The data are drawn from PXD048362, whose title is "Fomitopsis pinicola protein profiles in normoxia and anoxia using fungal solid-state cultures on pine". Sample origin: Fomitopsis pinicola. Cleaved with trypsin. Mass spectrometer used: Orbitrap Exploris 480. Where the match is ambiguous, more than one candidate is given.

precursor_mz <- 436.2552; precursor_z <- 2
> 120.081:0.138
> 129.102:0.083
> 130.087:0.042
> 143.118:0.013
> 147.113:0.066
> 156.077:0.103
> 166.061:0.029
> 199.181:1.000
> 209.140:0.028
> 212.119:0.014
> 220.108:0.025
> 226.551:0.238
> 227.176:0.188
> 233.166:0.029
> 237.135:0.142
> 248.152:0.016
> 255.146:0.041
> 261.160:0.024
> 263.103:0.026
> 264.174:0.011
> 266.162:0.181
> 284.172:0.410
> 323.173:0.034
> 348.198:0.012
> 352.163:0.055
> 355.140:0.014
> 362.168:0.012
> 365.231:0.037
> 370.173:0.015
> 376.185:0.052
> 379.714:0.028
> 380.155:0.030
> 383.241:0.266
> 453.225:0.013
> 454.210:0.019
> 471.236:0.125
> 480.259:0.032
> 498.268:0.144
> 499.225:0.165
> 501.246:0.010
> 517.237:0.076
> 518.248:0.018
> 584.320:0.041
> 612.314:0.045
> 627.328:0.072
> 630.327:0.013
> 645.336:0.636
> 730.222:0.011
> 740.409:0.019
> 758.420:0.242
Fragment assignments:
imm(F) 120.081
y1-H2O+ 129.102
y1-NH3+ 130.087
y1+ 147.113
a2+ 199.181
internal VH-CO 209.140
b2+ 227.176
internal LF-CO 233.166
internal VH 237.135
internal LF 261.160
internal FD 263.103
y2-H2O+ 266.162
y2+ 284.172
y5++ 323.173
internal DVH 352.163
y3-H2O+ 365.231
internal LFD 376.185
y6++ 379.714
y3+ 383.241
y4-H2O+ 480.259
y4+ 498.268
y5-H2O+ 627.328
y5+ 645.336
y6-H2O+ 740.409
y6+ 758.420
Peptide call: LLFDVHK [strong, 95%]
Modifications: none | Precursor error: -0.6 ppm | Share of listed intensity explained: 78% | Bonds covered: 6 of 6 | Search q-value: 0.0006 | Observed mass: 870.496 Da